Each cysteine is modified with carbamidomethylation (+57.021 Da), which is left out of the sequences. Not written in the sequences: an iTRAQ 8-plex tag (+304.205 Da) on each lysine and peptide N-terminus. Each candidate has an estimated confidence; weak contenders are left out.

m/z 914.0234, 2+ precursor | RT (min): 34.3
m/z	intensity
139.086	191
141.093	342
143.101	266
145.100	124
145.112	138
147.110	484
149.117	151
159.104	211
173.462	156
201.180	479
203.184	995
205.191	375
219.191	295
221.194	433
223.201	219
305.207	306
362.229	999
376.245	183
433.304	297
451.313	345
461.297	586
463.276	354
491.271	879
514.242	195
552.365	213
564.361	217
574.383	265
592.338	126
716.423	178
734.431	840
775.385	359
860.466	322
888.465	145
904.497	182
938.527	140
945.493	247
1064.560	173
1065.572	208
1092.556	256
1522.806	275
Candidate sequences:
- GVLTGGDSGQVTK - near certain
Mods: only the fixed ones
Theoretical neutral mass: 1826.0359 Da
Bonds covered: 6 of 12
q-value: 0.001
Residues the ladder does not order: T4-D7, S8-V11
Explained peaks:
139.086	191	unknown
141.093	342	unknown
143.101	266	unknown
145.100	124	unknown
145.112	138	unknown
147.110	484	unknown
149.117	151	unknown
159.104	211	unknown
173.462	156	unknown
201.180	479	unknown
203.184	995	unknown
205.191	375	unknown
219.191	295	unknown
221.194	433	unknown
223.201	219	unknown
305.207	306	tag ion
362.229	999	b1
376.245	183	unknown
433.304	297	a2
451.313	345	y1
461.297	586	b2
463.276	354	unknown
491.271	879	unknown
514.242	195	unknown
552.365	213	y2
564.361	217	unknown
574.383	265	b3
592.338	126	unknown
716.423	178	unknown
734.431	840	unknown
775.385	359	unknown
860.466	322	unknown
888.465	145	unknown
904.497	182	b7
938.527	140	unknown
945.493	247	unknown
1064.560	173	unknown
1065.572	208	unknown
1092.556	256	unknown
1522.806	275	unknown

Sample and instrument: Sample organism: Sus scrofa domesticus. The sample: run type: fraction series; strain: Duroc x Landrace x Large White crossbred; material: longissimus dorsi skeletal muscle; multiplexed diets: control (1.31% lysine), lysine deficiency (0.83% lysine), lysine rescue, pooled reference; fraction: 12. The proteins had been digested by trypsin. Run on Orbitrap Fusion, fragmented with HCD.